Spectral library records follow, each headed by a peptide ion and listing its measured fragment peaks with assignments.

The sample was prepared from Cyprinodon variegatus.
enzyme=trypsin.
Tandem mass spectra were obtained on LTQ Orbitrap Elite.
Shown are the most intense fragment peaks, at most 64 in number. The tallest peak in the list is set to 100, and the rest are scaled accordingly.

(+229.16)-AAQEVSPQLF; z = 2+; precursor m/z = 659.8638
629.346 [100] <b4>; 500.303 [40] <b3>; 226.119 [37]; 815.446 [33] <b6>; 728.412 [32] <b5>; 601.350 [29] <a4>; 429.088 [27]; 230.171 [26] <tag ion>; 255.249 [24]; 797.435 [20] <b6-H2O>;
529.317 [19]; 372.245 [19] <b2>; 251.248 [19]; 261.269 [19]; 115.087 [15]; 198.124 [13]; 259.263 [13]; 255.261 [13]; 301.209 [12] <b1>; 257.267 [11];
700.418 [11] <a5>; 756.445 [10]; 472.309 [10] <a3>; 1204.588 [10]; 166.087 [10] <y1>; 259.275 [9]; 458.283 [9]; 120.081 [8] <imm. F>; 787.453 [8] <a6>; 273.213 [8] <a1>;
208.098 [8]; 1165.245 [8]; 728.353 [7]; 1261.170 [7]; 344.250 [6] <a2>; 1133.335 [6]; 786.904 [6]; 1003.435 [6]; 436.255 [6]; 313.188 [6];
202.120 [5]; 493.851 [5]; 636.299 [5]; 656.095 [5]; 158.093 [5]; 910.099 [5]; 102.055 [5] <imm. E>; 726.616 [5]; 724.895 [5]; 611.131 [5];
514.610 [4]; 423.593 [4]; 475.907 [4]; 487.540 [4]; 298.999 [4]; 381.707 [4]; 223.658 [4]; 273.176 [4]; 101.071 [4] <imm. Q>; 136.076 [4];
411.245 [4]; 400.376 [4]; 374.401 [4]; 401.183 [4]
Confidence: almost certain

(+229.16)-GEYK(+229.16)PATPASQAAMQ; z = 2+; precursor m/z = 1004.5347
445.769 [100]; 1205.694 [22] <b7>; 1460.806 [14] <b10>; 255.261 [14]; 1373.785 [14] <b9>; 936.555 [13] <b4>; 1177.696 [13] <a7>; 255.249 [12]; 1560.876 [12] <a11>; 230.170 [11] <tag ion>;
1588.872 [10] <b11>; 1104.648 [10] <b6>; 251.248 [9]; 908.560 [8] <a4>; 1477.842 [7]; 1076.656 [7] <a6>; 147.076 [6] <y1>; 1161.664 [6]; 1345.789 [5] <a9>; 1187.680 [5] <b7-H2O>;
1659.910 [5] <b12>; 1442.805 [5] <b10-H2O>; 257.268 [5]; 257.255 [5]; 261.268 [4]; 1432.819 [4] <a10>; 1570.858 [3] <b11-H2O>; 579.298 [3] <b3>; 278.117 [3] <y2>; 416.235 [3] <b2>;
596.322 [2]; 782.434 [2]; 779.430 [2]; 1542.862 [2]; 1050.572 [2]; 429.089 [2]; 1631.920 [2] <a12>; 169.097 [1]; 551.303 [1] <a3>; 808.454 [1];
216.098 [1]; 287.135 [1] <int(ASQ)>; 384.189 [1] <int(PASQ)>; 104.053 [1] <imm. M>; 388.240 [1] <a2>; 256.130 [1] <int(PAS)>; 1274.750 [1]; 358.172 [1] <int(ASQA)>; 273.155 [1]
Confidence: almost certain

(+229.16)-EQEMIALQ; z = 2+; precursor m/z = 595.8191
616.314 [100] <b3>; 747.353 [95] <b4>; 147.077 [47] <y1>; 860.437 [32] <b5>; 487.271 [29] <b2>; 719.361 [28] <a4>; 588.318 [27] <a3>; 429.089 [20]; 359.212 [20] <b1>; 273.176 [17];
292.126 [15]; 104.053 [14] <imm. M>; 832.438 [12] <a5>; 230.171 [12] <tag ion>; 257.256 [11]; 931.472 [10] <b6>; 559.302 [9]; 255.260 [9]; 260.160 [9] <y2>; 253.242 [9];
1044.553 [9] <b7>; 175.119 [8]; 1187.765 [7]; 256.149 [6]; 255.248 [6]; 1187.625 [5]; 102.055 [5] <imm. E>; 1027.890 [5]; 489.358 [5]; 1163.943 [5];
157.133 [5]; 1050.709 [5]; 699.636 [5]; 247.197 [4]; 908.901 [4]; 1112.381 [4]; 992.266 [4]; 974.362 [4]; 930.973 [4]; 790.449 [4];
859.449 [4]; 821.413 [4]; 713.733 [4]; 591.070 [4]; 394.485 [4]; 622.694 [4]; 357.046 [3]; 262.950 [3]; 485.322 [3]; 194.642 [3];
459.565 [3]; 173.627 [3]; 335.958 [3]; 249.896 [3]; 207.171 [3]; 167.576 [3]; 230.142 [3]; 324.428 [3]; 108.737 [3]; 300.435 [3];
101.071 [3] <imm. Q>; 224.742 [3]; 265.056 [2]; 105.034 [2]
Confidence: almost certain

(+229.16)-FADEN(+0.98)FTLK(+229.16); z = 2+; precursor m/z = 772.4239
255.248 [100]; 253.242 [69]; 251.248 [68]; 230.170 [66] <tag ion>; 255.261 [51]; 257.255 [35]; 257.268 [30]; 807.373 [28] <b5>; 737.475 [25] <y4>; 261.269 [21];
563.302 [20] <b3>; 376.276 [20] <y1>; 377.239 [13] <b1>; 349.244 [10] <a1>; 489.359 [8] <y2>; 429.089 [7]; 710.353 [6]; 590.405 [6] <y3>; 448.273 [6] <b2>; 692.347 [6] <b4>;
186.153 [5]; 1543.833 [5] <parent>; 173.150 [5]; 1388.706 [5]; 120.081 [4] <imm. F>; 664.347 [4] <a4>; 188.160 [4]; 735.384 [3]; 852.500 [3] <y5>; 1167.607 [3] <y8>;
420.281 [3] <a2>; 981.542 [3] <y6>; 343.254 [2]; 916.404 [2]; 351.311 [2]; 1439.911 [2]; 1428.033 [2]; 954.439 [2] <b6>; 1380.253 [2]; 1182.825 [2];
100.097 [2]; 978.612 [2]; 1140.351 [2]; 806.494 [2]; 156.123 [2]; 187.072 [2]; 496.807 [2]; 1008.472 [2]; 911.641 [2]; 245.077 [2];
175.156 [2]; 518.064 [2]; 412.176 [2]; 383.996 [2]; 895.819 [2]; 599.165 [2]; 695.333 [1]; 590.838 [1]; 491.320 [1]; 718.738 [1];
193.067 [1]; 450.886 [1]; 453.449 [1]; 467.478 [1]
Confidence: almost certain

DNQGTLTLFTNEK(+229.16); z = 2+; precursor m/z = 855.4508
251.248 [100]; 255.261 [77]; 255.249 [68]; 230.170 [65] <tag ion>; 429.088 [64]; 720.409 [57] <y4>; 376.276 [54] <y1>; 867.473 [52] <y5>; 253.242 [51]; 619.363 [42] <y3>;
230.077 [32] <b2>; 257.256 [32]; 257.273 [30]; 980.559 [27] <y6>; 505.318 [20] <y2>; 261.269 [19]; 247.104 [18]; 101.071 [17] <imm. Q>; 1457.415 [15]; 1428.055 [14];
1081.601 [13] <y7>; 600.353 [13]; 1310.722 [13]; 1379.236 [12]; 197.129 [12]; 1230.027 [12]; 1124.429 [11]; 590.834 [11]; 805.546 [11]; 358.136 [11] <b3>;
1233.408 [11]; 215.140 [11]; 415.158 [11] <b4>; 1129.036 [10]; 337.187 [10]; 951.042 [10]; 665.241 [10]; 436.420 [10]; 897.209 [10]; 641.792 [9];
110.071 [9]; 186.087 [9]; 718.913 [9]; 181.881 [9]; 724.018 [9]; 656.418 [9]; 187.144 [8]; 175.119 [8]; 310.116 [8]; 341.110 [8] <b3-NH3>;
481.165 [8]; 588.093 [8]; 551.662 [8]; 445.749 [8]; 202.082 [8] <a2>; 136.076 [7]; 525.767 [7]; 466.114 [7]; 323.098 [7]; 433.298 [7];
390.133 [7]; 287.135 [7] <int(QGT)>; 344.617 [7]; 120.081 [7] <imm. F>
Confidence: almost certain